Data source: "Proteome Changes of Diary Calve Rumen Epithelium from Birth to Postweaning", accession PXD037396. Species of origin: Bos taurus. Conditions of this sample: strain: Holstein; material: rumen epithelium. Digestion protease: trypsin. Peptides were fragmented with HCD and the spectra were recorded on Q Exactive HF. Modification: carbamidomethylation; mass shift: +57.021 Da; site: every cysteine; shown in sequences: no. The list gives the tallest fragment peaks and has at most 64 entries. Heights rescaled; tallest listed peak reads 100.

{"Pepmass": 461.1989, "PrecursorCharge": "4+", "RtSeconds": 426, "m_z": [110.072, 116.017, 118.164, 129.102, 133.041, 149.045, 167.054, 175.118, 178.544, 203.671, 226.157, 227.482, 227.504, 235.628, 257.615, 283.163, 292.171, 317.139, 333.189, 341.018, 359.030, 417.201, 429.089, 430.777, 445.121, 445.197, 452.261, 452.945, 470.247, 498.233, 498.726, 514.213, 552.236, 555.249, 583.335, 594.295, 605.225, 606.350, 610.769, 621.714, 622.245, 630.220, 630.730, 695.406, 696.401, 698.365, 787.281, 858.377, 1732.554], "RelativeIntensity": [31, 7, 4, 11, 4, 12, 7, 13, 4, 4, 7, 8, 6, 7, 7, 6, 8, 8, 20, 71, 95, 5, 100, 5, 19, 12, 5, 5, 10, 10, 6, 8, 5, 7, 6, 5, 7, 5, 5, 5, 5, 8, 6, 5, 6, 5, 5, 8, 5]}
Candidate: RCQCQGGHCDLHTGR 0.99
Chemical formula: C69H112N30O24S3 | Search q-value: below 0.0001 | Source protein: Laminin subunit alpha-5 (LAMA5, A0A3Q1MA79) | Residues: 2107-2121 | Species: Bos taurus | Observed mass: 1840.766 Da
Peak identities:
175.118  y1
333.189  y3
470.247  y4
235.628  y4(2+)
583.335  y5
292.171  y5(2+)
698.365  y6
858.377  y7
498.233  y8(2+)
555.249  y10(2+)
317.139  b2
445.197  b3
605.225  b4
630.220  b10(2+)
283.163  y5-H2O(2+)
610.769  y11-NH3(2+)
621.714  b10-NH3(2+)
417.201  a3
110.072  imm H
133.041  imm C(cam)